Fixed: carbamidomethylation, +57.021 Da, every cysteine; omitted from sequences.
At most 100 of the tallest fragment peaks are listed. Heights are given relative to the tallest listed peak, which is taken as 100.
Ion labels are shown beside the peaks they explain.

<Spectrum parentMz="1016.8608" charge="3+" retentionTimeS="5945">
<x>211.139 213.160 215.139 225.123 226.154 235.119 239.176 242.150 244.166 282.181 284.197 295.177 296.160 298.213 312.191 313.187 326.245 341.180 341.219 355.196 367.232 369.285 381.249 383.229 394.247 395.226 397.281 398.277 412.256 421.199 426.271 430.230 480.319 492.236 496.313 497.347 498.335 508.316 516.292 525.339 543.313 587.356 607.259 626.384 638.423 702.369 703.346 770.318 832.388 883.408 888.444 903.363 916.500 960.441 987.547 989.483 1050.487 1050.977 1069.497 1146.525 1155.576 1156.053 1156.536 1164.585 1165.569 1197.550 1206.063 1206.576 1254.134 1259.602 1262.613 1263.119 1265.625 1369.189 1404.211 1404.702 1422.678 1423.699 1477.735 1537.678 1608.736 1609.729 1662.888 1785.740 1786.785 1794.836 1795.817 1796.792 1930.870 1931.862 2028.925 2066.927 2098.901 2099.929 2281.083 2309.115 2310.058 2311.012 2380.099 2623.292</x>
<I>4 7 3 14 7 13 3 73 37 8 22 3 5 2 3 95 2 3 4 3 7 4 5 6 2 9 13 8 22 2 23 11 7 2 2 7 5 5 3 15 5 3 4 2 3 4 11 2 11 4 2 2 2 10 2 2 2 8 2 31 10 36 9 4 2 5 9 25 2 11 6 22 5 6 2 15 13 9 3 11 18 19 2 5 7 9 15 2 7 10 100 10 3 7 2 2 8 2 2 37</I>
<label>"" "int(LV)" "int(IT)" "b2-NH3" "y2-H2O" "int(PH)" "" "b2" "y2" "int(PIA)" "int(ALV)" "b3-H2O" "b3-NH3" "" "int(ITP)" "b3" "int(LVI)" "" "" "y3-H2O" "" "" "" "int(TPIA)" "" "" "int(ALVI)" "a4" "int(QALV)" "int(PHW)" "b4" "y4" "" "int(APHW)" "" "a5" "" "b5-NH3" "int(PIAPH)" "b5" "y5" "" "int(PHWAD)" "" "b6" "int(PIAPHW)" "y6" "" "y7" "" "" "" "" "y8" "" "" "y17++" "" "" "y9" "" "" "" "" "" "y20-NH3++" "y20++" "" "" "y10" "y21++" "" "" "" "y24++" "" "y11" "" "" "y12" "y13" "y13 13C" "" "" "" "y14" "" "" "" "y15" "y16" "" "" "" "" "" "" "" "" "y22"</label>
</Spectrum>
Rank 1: LQALVITPIAPHWADYIWQECLGEPK (confidence 0.99)
Molecular formula: C143H214N34O38S
Cleavages seen: 20 of 25
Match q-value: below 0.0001
Protein: leucine--tRNA ligase (SMACR_08166, A0A8S8ZKG9)
Protein positions: 899-924

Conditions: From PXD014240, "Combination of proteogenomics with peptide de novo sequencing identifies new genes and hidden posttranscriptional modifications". Taxonomy: Sordaria macrospora. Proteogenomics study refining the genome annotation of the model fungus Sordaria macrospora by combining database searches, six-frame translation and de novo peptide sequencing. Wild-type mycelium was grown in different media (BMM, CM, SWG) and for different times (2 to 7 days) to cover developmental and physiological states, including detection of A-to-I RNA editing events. The sample: strain: R19027 (wild type); genotype: wild type; genome: PRJNA391581; material: mycelium; time: 7 days; medium: BMM liquid medium; method: trypsin digestion, pH 8. Digest: trypsin.